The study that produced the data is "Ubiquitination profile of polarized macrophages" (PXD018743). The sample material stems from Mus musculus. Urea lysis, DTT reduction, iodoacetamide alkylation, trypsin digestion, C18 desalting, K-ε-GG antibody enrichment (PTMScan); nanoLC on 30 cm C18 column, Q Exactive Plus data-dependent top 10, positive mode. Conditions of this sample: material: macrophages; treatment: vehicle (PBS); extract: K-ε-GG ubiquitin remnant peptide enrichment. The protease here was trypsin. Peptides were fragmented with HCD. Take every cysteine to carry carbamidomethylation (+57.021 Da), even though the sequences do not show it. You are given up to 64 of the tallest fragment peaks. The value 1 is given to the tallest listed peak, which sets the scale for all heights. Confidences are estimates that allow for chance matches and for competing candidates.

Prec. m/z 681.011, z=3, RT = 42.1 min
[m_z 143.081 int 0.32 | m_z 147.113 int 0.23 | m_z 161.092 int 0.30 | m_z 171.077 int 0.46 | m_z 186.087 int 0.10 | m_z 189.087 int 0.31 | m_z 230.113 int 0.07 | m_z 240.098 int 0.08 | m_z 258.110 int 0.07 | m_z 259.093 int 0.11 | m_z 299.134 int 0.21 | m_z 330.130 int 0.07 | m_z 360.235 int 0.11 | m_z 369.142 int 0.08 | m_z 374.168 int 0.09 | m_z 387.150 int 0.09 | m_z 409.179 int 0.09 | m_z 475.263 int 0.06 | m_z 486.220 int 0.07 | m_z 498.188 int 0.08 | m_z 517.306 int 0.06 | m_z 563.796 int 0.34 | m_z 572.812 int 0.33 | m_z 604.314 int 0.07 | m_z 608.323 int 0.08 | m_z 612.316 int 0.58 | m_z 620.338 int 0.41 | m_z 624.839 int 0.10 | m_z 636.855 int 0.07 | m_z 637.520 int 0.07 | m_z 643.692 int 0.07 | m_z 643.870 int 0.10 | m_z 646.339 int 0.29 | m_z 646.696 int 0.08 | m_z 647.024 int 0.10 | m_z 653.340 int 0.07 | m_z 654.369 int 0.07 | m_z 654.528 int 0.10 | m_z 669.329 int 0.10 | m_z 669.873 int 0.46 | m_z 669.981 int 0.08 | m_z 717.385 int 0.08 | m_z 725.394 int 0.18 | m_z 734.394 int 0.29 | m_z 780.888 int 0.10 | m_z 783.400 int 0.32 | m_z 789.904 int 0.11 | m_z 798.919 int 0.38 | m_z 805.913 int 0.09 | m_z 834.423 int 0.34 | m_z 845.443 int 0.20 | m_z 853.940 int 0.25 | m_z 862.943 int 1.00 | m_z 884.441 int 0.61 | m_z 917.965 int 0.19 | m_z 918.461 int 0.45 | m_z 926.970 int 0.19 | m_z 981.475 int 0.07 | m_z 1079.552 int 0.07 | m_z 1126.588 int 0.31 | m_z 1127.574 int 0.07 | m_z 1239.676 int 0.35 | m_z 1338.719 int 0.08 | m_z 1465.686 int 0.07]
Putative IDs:
#1 STQGAEEVLK(+114.04)THEEQLK (prob. 99%)
Mods: a diglycine remnant of ubiquitin on K10
Molecular formula: C85H141N25O33
Matched intensity: 68%
Cleavages seen: 12 of 16
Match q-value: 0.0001
Taxon: Mus musculus
Fragment ions:
[m_z 143.081 int 0.32 annotation unassigned | m_z 147.113 int 0.23 annotation y1 | m_z 161.092 int 0.30 annotation a2 | m_z 171.077 int 0.46 annotation b2-H2O | m_z 186.087 int 0.10 annotation int. QG | m_z 189.087 int 0.31 annotation b2 | m_z 230.113 int 0.07 annotation int. TQ | m_z 240.098 int 0.08 annotation int. EQ-H2O | m_z 258.110 int 0.07 annotation int. EQ | m_z 259.093 int 0.11 annotation int. EE | m_z 299.134 int 0.21 annotation b3-H2O | m_z 330.130 int 0.07 annotation int. AEE | m_z 360.235 int 0.11 annotation unassigned | m_z 369.142 int 0.08 annotation int. EEQ-H2O | m_z 374.168 int 0.09 annotation b4 | m_z 387.150 int 0.09 annotation int. EEQ | m_z 409.179 int 0.09 annotation unassigned | m_z 475.263 int 0.06 annotation unassigned | m_z 486.220 int 0.07 annotation unassigned | m_z 498.188 int 0.08 annotation unassigned | m_z 517.306 int 0.06 annotation unassigned | m_z 563.796 int 0.34 annotation y8(2+) | m_z 572.812 int 0.33 annotation unassigned | m_z 604.314 int 0.07 annotation unassigned | m_z 608.323 int 0.08 annotation unassigned | m_z 612.316 int 0.58 annotation unassigned | m_z 620.338 int 0.41 annotation y9(2+) | m_z 624.839 int 0.10 annotation unassigned | m_z 636.855 int 0.07 annotation unassigned | m_z 637.520 int 0.07 annotation unassigned | m_z 643.692 int 0.07 annotation unassigned | m_z 643.870 int 0.10 annotation unassigned | m_z 646.339 int 0.29 annotation y5 | m_z 646.696 int 0.08 annotation unassigned | m_z 647.024 int 0.10 annotation unassigned | m_z 653.340 int 0.07 annotation unassigned | m_z 654.369 int 0.07 annotation unassigned | m_z 654.528 int 0.10 annotation unassigned | m_z 669.329 int 0.10 annotation unassigned | m_z 669.873 int 0.46 annotation y10(2+) | m_z 669.981 int 0.08 annotation unassigned | m_z 717.385 int 0.08 annotation unassigned | m_z 725.394 int 0.18 annotation y11-H2O(2+) | m_z 734.394 int 0.29 annotation y11(2+) | m_z 780.888 int 0.10 annotation unassigned | m_z 783.400 int 0.32 annotation y6 | m_z 789.904 int 0.11 annotation y12-H2O(2+) | m_z 798.919 int 0.38 annotation y12(2+) | m_z 805.913 int 0.09 annotation unassigned | m_z 834.423 int 0.34 annotation unassigned | m_z 845.443 int 0.20 annotation unassigned | m_z 853.940 int 0.25 annotation y14-H2O(2+) | m_z 862.943 int 1.00 annotation y14(2+) | m_z 884.441 int 0.61 annotation y7 | m_z 917.965 int 0.19 annotation y15-H2O(2+) | m_z 918.461 int 0.45 annotation y15-NH3(2+) | m_z 926.970 int 0.19 annotation y15(2+) | m_z 981.475 int 0.07 annotation unassigned | m_z 1079.552 int 0.07 annotation unassigned | m_z 1126.588 int 0.31 annotation y8 | m_z 1127.574 int 0.07 annotation unassigned | m_z 1239.676 int 0.35 annotation y9 | m_z 1338.719 int 0.08 annotation unassigned | m_z 1465.686 int 0.07 annotation unassigned]